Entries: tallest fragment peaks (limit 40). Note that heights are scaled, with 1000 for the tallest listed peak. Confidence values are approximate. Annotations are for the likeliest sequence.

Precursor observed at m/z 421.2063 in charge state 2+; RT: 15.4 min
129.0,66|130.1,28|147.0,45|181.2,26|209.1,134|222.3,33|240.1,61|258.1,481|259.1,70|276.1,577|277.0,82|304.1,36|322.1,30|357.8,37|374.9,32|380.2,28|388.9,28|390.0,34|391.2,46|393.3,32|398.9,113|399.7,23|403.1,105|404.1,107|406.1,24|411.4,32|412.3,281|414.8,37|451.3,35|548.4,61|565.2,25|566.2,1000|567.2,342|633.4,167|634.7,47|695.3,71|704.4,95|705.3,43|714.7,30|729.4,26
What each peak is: 147.0 is y1 | 276.1 is y2 | 391.2 is y3 | 633.4 is y5 | 704.4 is y6 | 209.1 is b2 | 322.1 is b3 | 451.3 is b4 | 566.2 is b5 | 695.3 is b6 | 258.1 is y2-H2O | 304.1 is b3-H2O | 181.2 is a2 | 412.3 is p-H2O++ | 567.2 is b5 M+1 | 705.3 is y6 M+1
Interpretation: HALEDEK [0.99]
Chemical formula: C35H56N10O14
Calculated monoisotopic mass: 840.3977 Da
Intensity explained: 75%
Backbone bonds with an ion: 6 of 6
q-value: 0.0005
From protein: Rubrerythrin (HNR31_003413, A0A7W0C0B9)
Location: 72-78
Measured neutral mass: 840.398 Da

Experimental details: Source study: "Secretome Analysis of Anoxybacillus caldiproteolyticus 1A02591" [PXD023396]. Organism: Thermaerobacillus caldiproteolyticus. Experimental condition: strain: 1A02591; material: culture supernatant (secretome); medium: casein medium (0.3% casein, 0.2% yeast extract, artificial seawater, pH 7.5); time: 12 h growth at 55°C; extract: TCA/acetone precipitated proteins, trypsin digest; genome: JAEILW000000000. Digested with trypsin. Instrument: LTQ Orbitrap Elite, CID. Expect fragment mass errors of up to 0.5 m/z.